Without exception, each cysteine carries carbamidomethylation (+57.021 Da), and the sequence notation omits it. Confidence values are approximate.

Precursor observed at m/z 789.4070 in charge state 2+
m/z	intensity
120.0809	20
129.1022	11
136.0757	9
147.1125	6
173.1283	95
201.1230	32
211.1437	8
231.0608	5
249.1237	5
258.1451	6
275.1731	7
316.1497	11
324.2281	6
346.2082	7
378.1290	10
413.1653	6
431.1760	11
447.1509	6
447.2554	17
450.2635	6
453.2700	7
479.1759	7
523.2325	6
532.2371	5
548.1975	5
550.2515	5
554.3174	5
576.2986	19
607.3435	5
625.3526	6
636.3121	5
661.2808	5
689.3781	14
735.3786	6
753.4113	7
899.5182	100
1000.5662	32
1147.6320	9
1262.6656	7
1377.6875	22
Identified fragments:
147.11  y(1)
275.17  y(2)
346.21  y(3)
447.26  y(4)
576.30  y(5)
689.38  y(6)
899.52  y(8)
450.26  y(8)^2
1000.57  y(9)
1147.63  y(10)
1262.67  y(11)
1377.69  y(12)
201.12  b(2)
316.15  b(3)
431.18  b(4)
129.10  y(1)-18
258.15  y(2)-17
413.17  b(4)-18
661.28  b(6)-18
173.13  a(2)
211.14  int(PL)
231.06  int(DD)
249.12  int(FT)
324.23  int(PLI)
378.13  int(DDF)
453.27  int(PLIE)
479.18  int(DDFT)
554.32  int(PLIET)
625.35  int(PLIETA)
120.08  immonium F
Putative peptide: SIDDFTPLIETAQK (prob. 99%)
Modifications: none
Calculated mass: 1576.7985 Da
Error: +0.6 ppm
Backbone bonds with an ion: 11 of 13
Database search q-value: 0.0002
Measured neutral mass: 1576.799 Da
Order not shown by the fragments: S1-I2, P7-L8

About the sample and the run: The peptides come from proteins digested with trypsin.